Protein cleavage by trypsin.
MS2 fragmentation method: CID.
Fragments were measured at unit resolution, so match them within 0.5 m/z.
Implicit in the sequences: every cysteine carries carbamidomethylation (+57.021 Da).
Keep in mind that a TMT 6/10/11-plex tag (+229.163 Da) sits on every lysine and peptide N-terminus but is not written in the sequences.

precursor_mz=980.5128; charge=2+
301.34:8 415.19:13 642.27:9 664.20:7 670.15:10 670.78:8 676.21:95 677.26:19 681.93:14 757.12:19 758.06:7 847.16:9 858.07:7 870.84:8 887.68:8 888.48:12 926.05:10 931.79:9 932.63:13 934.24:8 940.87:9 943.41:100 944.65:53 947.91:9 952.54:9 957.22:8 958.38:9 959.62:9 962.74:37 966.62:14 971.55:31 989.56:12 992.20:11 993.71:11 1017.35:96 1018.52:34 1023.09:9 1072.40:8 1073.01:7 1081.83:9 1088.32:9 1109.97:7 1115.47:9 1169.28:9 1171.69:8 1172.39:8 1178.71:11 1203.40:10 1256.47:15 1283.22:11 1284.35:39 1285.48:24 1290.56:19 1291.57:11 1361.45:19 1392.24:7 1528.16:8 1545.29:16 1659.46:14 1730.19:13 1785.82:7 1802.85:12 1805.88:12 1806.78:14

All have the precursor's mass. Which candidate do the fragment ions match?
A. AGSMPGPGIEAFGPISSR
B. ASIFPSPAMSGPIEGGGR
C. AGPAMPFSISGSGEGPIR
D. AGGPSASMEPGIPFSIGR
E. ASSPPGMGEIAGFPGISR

Pick D, AGGPSASMEPGIPFSIGR. The b and y ions that match come to 4 for A, 4 for B, 3 for C, 17 for D and 6 for E.

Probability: 99%
Marked peaks:
415.19	b3
642.27	a6
670.15	b6
676.21	y6
677.26	y6 13C
757.12	b7
758.06	b7 13C
888.48	b8
943.41	y9
971.55	p-H2O²⁺
1017.35	b9
1018.52	b9 13C
1072.40	y10
1171.69	b11
1203.40	y11
1256.47	a12
1284.35	b12
1285.48	b12 13C
1290.56	y12
1291.57	y12 13C
1361.45	y13
1659.46	y17
1785.82	b17